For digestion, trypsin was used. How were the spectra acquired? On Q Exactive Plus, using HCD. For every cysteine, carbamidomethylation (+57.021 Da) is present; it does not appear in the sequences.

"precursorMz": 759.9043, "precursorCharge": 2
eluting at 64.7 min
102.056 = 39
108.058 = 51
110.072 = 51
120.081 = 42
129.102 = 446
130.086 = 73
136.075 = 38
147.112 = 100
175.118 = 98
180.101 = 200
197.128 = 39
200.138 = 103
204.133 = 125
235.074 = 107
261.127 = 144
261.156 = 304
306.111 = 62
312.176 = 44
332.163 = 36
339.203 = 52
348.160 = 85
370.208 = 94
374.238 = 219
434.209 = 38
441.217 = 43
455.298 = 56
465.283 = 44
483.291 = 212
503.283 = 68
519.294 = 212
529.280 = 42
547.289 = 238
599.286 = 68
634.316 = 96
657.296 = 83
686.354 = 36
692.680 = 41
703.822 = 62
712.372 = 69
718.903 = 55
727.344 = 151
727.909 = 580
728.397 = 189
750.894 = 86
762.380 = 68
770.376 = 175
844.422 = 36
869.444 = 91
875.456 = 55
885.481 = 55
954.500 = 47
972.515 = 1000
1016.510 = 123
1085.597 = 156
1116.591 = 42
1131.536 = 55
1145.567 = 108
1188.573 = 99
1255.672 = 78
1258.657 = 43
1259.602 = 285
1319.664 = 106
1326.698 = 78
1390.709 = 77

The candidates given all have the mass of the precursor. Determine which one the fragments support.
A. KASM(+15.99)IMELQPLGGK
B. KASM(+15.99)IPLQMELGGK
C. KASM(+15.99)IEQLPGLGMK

KASM(+15.99)IPLQMELGGK, choice B.

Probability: 0.99
Assignments: 102.056 is imm. E, 129.102 is y1-H2O, 130.086 is y1-NH3, 147.112 is y1, 200.138 is b2, 204.133 is y2, 235.074 is internal-SM(+15.99), 261.156 is y3, 306.111 is internal-ASM(+15.99), 339.203 is internal-PLQ, 348.160 is internal-SM(+15.99)I, 370.208 is b7-H2O²⁺, 374.238 is y4, 434.209 is b4, 483.291 is b5-CH4SO, 503.283 is y5, 519.294 is a5, 529.280 is b5-H2O, 547.289 is b5, 599.286 is internal-PLQME, 634.316 is y6, 712.372 is internal-PLQMEL, 750.894 is precursor-H2O²⁺, 762.380 is y7, 875.456 is y8, 885.481 is b8, 954.500 is y9-H2O, 972.515 is y9, 1016.510 is b9, 1085.597 is y10, 1145.567 is b10, 1255.672 is y12-CH4SO, 1258.657 is b11, 1319.664 is y12, 1326.698 is y13-CH4SO, 1390.709 is y13
Probably mixed in: IM(+15.99)AGDFVLTDEHR/2 at m/z 760.36, with 175.118 is y1, 261.127 is b2, 312.176 is y2, 332.163 is b3, 441.217 is y3, 657.296 is y5, 770.376 is y6, 869.444 is y7, 1131.536 is y9, 1259.602 is y11